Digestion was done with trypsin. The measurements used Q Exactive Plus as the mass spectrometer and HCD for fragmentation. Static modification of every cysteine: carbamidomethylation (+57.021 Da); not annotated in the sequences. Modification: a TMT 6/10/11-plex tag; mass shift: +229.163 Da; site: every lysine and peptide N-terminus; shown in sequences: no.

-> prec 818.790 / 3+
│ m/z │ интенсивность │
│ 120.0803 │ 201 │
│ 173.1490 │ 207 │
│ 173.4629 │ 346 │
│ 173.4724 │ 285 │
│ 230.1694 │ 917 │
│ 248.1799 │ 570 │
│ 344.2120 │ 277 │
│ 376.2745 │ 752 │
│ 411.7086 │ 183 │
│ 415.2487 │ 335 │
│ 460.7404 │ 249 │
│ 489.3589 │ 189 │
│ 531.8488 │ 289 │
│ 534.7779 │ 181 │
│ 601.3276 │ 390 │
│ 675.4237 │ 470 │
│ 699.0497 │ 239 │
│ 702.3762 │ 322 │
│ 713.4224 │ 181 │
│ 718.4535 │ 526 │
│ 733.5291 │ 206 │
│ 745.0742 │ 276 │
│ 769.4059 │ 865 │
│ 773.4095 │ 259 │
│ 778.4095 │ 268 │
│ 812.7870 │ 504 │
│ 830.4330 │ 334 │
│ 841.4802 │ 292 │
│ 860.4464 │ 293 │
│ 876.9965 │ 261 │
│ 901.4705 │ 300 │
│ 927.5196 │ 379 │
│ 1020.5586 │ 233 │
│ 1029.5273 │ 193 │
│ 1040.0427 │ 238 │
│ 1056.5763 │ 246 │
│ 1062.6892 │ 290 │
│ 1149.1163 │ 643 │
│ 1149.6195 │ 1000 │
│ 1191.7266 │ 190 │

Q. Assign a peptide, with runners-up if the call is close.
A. NAWTAGAQSFETEVKK (secure, 99%)

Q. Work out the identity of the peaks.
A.
ion	m/z
intact tag	230.1694
y1	376.2745
parent-H2O^3+	812.7870
b3	601.3276
y13^2+	927.5196
b2	415.2487
b6	830.4330
b4	702.3762
b7	901.4705
y11^2+	841.4802
y5	1062.6892
y5^2+	531.8488
b1	344.2120
y12^2+	876.9965
b5	773.4095
b15^2+	1040.0427
y14^2+	1020.5586
y2	733.5291
immonium F	120.0803
b8	1029.5273
y6	1191.7266
y8^2+	713.4224